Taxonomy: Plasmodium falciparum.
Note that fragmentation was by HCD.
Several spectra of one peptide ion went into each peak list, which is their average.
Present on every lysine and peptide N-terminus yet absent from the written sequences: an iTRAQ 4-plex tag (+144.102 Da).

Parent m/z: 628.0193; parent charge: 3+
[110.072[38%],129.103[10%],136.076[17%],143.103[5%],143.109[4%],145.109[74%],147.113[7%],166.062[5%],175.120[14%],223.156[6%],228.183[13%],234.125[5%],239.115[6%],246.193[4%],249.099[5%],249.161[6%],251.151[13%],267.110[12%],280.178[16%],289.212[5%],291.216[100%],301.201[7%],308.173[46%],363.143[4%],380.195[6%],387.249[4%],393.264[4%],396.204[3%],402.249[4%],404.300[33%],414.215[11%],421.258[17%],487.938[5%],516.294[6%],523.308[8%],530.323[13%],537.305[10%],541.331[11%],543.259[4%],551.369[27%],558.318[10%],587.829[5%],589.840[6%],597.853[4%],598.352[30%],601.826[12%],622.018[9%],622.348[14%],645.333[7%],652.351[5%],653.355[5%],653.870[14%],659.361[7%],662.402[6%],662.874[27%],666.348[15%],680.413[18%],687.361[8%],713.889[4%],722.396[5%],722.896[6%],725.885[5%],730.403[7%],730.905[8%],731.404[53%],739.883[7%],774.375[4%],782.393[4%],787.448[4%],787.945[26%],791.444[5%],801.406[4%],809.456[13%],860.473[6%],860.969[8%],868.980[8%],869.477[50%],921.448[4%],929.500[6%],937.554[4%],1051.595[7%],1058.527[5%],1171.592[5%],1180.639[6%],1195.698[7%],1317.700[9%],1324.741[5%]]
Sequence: YLHENKEEFLK
Confidence: 0.99
Chemical formula: C79[13C]9H136N19[15N]3O23; Matched intensity: 74%; Cleavages seen: 10 of 10; Protein match: Phosphoethanolamine N-methyltransferase (PMT, Q8IDQ9); Location: 220-230; Species: Plasmodium falciparum; Order not fixed by the main ion series: none
Matched peaks: imm. H 110.07, imm. Y 136.08, tag ion 145.11, internal LH-CO 223.16, internal HE-CO 239.12, internal HE-H2O 249.10, internal LH 251.15, internal HE 267.11, a1 280.18, y1 291.22, b1 308.17, internal LHE 380.20, internal NK 387.25, a2 393.26, internal KE 402.25, y2 404.30, b2 421.26, y9^3+ 487.94, internal ENK 516.29, a3 530.32, b6^2+ 537.31, y6^2+ 541.33, y3 551.37, b3 558.32, y7-NH3^2+ 589.84, y7^2+ 598.35, b7^2+ 601.83, precursor-H2O^3+ 622.02, precursor-NH3^3+ 622.35, internal ENKE 645.33, internal HENK 653.36, y8-H2O^2+ 653.87, a4 659.36, y4-H2O 662.40, y8^2+ 662.87, b8^2+ 666.35, y4 680.41, b4 687.36, y9-H2O^2+ 722.40, y9-NH3^2+ 722.90, y9^2+ 731.40, b9^2+ 739.88, y10^2+ 787.95, y5-H2O 791.44, b5 801.41, y5 809.46, y7 1195.70, y8 1324.74